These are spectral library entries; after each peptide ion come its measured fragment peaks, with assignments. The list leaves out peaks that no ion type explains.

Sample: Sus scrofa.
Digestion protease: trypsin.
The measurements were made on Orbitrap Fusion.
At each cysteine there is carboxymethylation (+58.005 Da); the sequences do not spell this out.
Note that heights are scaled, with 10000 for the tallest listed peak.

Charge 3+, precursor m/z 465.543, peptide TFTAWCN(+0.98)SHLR
m/z: 159.092; h: 5193; id: imm W / m/z: 175.119; h: 2009; id: y1 / m/z: 213.136; h: 660; id: y3++ / m/z: 221.128; h: 10000; id: a2 / m/z: 249.122; h: 973; id: b2 / m/z: 288.206; h: 941; id: y2
m/z: 479.199; h: 1874; id: y7-NH3++ / m/z: 487.711; h: 828; id: y7++ / m/z: 512.294; h: 2831; id: y4 / m/z: 627.322; h: 3142; id: y5 / m/z: 788.338; h: 6091; id: y6 / m/z: 974.410; h: 2012; id: y7
ID confidence: 0.99

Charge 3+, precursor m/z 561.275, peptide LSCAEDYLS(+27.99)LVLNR
m/z: 173.128; h: 533; id: a2 / m/z: 175.119; h: 842; id: y1 / m/z: 183.113; h: 576; id: b2-H2O / m/z: 201.123; h: 697; id: b2 / m/z: 272.136; h: 768; id: y2-NH3 / m/z: 289.162; h: 1549; id: y2
m/z: 385.221; h: 415; id: y3-NH3 / m/z: 402.247; h: 7686; id: y3 / m/z: 433.174; h: 290; id: b4 / m/z: 449.135; h: 303; id: internal SCAE / m/z: 477.129; h: 687; id: internal CAED / m/z: 501.315; h: 6201; id: y4
m/z: 614.397; h: 2791; id: y5 / m/z: 659.238; h: 669; id: b6-H2O / m/z: 677.246; h: 2273; id: b6 / m/z: 711.419; h: 712; id: y6-H2O / m/z: 729.425; h: 10000; id: y6 / m/z: 812.315; h: 487; id: a7
m/z: 822.293; h: 1046; id: b7-H2O / m/z: 840.307; h: 2617; id: b7 / m/z: 842.508; h: 1458; id: y7 / m/z: 1005.572; h: 341; id: y8
ID confidence: 0.90